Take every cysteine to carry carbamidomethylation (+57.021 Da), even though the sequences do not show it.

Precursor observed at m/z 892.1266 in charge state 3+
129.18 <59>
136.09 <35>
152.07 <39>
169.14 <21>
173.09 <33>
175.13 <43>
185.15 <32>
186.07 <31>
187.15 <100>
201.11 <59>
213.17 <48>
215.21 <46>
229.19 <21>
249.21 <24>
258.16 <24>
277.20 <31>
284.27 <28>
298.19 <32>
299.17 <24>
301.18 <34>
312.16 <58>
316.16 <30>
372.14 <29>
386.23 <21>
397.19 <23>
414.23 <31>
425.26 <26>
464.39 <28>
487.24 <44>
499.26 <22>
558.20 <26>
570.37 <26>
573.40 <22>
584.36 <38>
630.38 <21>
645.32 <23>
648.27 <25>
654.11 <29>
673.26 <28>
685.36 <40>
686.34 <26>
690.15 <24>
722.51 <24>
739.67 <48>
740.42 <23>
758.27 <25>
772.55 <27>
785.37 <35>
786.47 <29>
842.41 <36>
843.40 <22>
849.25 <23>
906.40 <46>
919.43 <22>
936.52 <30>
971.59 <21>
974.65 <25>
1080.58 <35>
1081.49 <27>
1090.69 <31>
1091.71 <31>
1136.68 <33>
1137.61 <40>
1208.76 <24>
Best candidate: KGAELAN[Deamidated]SFKPDVIIALGGGSPM[Oxidation]DAAK (almost certain, 98%)
Elemental formula: C117H192N30O39S; Theoretical neutral mass: 2673.3684 Da; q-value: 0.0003; Taxon: Escherichia coli; Neutral mass: 2673.358 Da; Order not fixed by the main ion series: K1-E4, K10-I15, A16-L17, G19-S21, P22-K27
Fragment assignments: 129.18: b3^2 or y1-H2O; 169.14: b2-NH3; 229.19: a3; 386.23: b4; 425.26: y9^2; 499.26: b5; 570.37: b6; 630.38: b12^2 or y6-H2O; 648.27: y6; 685.36: b7; 772.55: b8; 849.25: y9; 906.40: y10; 919.43: b9; 1090.69: y12

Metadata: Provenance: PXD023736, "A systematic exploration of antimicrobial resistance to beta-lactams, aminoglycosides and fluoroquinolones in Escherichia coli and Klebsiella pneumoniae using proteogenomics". The analysed material came from Escherichia coli. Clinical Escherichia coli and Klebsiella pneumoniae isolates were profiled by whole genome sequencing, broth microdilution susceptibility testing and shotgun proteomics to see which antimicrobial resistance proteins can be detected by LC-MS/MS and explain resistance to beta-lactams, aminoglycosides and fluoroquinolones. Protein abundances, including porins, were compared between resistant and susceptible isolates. Conditions of this sample: material: cell pellet; medium: Mueller-Hinton II broth; time: overnight culture. Peptides were produced with trypsin as the protease. MS instrument: Orbitrap Fusion Lumos | fragmentation: HCD. MS2 resolution: low (0.5 m/z tolerance).